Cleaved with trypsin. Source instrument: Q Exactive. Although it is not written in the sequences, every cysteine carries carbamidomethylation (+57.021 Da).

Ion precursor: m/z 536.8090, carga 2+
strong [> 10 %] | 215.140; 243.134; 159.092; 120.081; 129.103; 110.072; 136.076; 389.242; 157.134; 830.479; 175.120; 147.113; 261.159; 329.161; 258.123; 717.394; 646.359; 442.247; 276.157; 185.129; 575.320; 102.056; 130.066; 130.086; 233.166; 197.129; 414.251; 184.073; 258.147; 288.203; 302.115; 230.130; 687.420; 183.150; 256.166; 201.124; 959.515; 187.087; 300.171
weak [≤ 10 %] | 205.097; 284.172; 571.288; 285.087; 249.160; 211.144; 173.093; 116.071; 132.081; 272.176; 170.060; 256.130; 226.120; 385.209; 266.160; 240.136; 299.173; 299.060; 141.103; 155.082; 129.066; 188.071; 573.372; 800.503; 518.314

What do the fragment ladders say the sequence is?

The precursor ion (m/z 536.8090, charge 2+) has a neutral mass of 1071.603 Da.

y series | from C-terminus | start H2O + H+ (19.018):
y1 147.113: +128.095 = K
y2 276.157: +129.044 = E
y3 389.242: +113.085 = L/I
y4 575.320: +186.078 = W
y5 646.359: +71.039 = A
y6 717.394: +71.035 = A
y7 830.479: +113.085 = L/I
y8 959.515: +129.036 = E
Beyond the last y ion, up to the whole peptide (MH+): 113.10 = L/I

For the matched peptide, IELAAWLEK, the calculated mass is 1071.596 Da. Caveat: nothing in these steps tells L from I.

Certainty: fairly confident
Identified fragments: y1 (147.113), y2 (276.157), y3 (389.242), y4 (575.320), y5 (646.359), y6 (717.394), y7 (830.479), y8 (959.515), b2 (243.134), y1-18 (129.103), y1-17 (130.086), y2-18 (258.147), a2 (215.140), internal-LAA (256.166), internal-AAW (329.161), internal-ELAA (385.209), internal-LAAW (442.247), imm(E) (102.056), imm(W) (159.092)